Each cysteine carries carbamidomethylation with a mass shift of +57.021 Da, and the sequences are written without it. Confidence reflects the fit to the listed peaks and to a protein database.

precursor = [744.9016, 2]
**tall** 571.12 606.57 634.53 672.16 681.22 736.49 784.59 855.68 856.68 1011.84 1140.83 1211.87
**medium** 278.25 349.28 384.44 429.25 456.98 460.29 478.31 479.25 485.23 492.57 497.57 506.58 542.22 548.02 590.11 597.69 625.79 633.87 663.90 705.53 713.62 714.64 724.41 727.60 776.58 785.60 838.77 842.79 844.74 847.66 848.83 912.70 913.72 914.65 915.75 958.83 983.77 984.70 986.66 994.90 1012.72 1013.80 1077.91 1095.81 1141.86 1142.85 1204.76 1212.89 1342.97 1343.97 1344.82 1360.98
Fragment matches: b12++ 606.57; y13++ 681.22; b13++ or y13-H2O++ 672.16; b11 1140.83; b12 1211.87; b8 855.68; b11++ 571.12; y6 634.53; b10 1011.84; b7 784.59; b11 M+1 1141.86; y7 705.53; b6 713.62; y3 349.28; y4 478.31; b10 M+1 1012.72; y8 776.58; b13 1342.97; b12 M+1 1212.89; b10++ 506.58; b9 912.70; b13 M+1 1343.97; y9 847.66; a10 983.77; b7 M+1 785.60; y2 278.25; b9++ 456.98; b4-NH3 or b10-H2O++ 497.57; b9 M+1 913.72; y12 1204.76; y4-H2O 460.29; y13 1360.98; y9 M+1 848.83
Possible peptides:
- KRQTQAAAGVEAMK [99%]
Modified residues: none
Elemental formula: C61H109N21O20S
Calculated monoisotopic mass: 1487.7878 Da
Precursor error: +0.5 ppm
Explained intensity: 66%
Backbone bonds with an ion: 11 of 13
Order taken from the database: Q3-Q5

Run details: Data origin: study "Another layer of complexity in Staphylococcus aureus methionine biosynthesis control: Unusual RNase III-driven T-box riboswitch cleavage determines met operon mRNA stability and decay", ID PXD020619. The sample material stems from Staphylococcus aureus subsp. aureus str. Newman. The sample: strain: Newman; material: cells; medium: chemically defined medium without methionine; treatment: methionine addition after methionine deprivation; dose: 10 mM methionine. The digestion used trypsin. Fragment m/z values are accurate only to about 0.5.